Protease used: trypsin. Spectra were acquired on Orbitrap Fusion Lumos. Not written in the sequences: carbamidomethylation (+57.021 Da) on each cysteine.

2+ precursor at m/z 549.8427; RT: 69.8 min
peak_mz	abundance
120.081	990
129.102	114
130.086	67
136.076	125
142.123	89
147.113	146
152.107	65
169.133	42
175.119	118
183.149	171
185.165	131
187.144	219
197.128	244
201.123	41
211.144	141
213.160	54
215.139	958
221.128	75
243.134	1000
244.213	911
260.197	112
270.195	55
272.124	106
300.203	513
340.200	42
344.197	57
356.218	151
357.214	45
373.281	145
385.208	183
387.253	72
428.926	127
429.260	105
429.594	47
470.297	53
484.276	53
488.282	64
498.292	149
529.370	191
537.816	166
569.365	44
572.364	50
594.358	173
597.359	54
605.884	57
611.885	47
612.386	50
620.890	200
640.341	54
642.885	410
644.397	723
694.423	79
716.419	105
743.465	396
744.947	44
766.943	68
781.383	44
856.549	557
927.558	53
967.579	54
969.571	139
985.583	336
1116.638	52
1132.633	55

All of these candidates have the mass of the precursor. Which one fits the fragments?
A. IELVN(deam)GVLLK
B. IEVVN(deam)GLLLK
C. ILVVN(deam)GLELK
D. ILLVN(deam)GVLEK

It's A: IELVN(deam)GVLLK.

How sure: 99%
Peak assignments: y1 = 147.113, y2 = 260.197, y3 = 373.281, y5 = 529.370, y6 = 644.397, y7 = 743.465, y8 = 856.549, y9 = 985.583, b2 = 243.134, b3 = 356.218, y1-18 = 129.102, y1-17 = 130.086, y9-18 = 967.579, a2 = 215.139, int LV-28 = 185.165, int LV = 213.160, int VN(deam)G = 272.124, int LVN(deam)G = 385.208